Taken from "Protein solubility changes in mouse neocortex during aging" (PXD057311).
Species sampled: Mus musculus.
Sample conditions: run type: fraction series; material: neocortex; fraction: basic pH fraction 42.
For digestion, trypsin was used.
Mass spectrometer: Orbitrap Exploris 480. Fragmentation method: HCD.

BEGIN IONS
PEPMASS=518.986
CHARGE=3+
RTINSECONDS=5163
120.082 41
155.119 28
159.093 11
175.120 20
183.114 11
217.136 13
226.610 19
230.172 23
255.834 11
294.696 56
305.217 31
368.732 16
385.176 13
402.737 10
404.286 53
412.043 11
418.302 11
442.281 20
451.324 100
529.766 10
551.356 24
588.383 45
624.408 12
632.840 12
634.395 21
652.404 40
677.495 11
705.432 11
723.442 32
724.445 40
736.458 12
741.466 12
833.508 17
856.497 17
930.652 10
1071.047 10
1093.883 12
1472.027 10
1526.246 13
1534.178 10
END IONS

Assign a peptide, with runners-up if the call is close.
(tmtpro)-VFTAPFHK(tmtpro) [99%]

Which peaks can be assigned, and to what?
120.08 is imm F, 294.70 is y2++, 305.22 is cleaved tag, 404.29 is b1, 451.32 is y1, 551.36 is b2, 588.38 is y2, 624.41 is a3, 634.40 is b3-H2O, 652.40 is b3, 705.43 is b4-H2O, 723.44 is b4

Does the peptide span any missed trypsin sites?
Zero missed sites.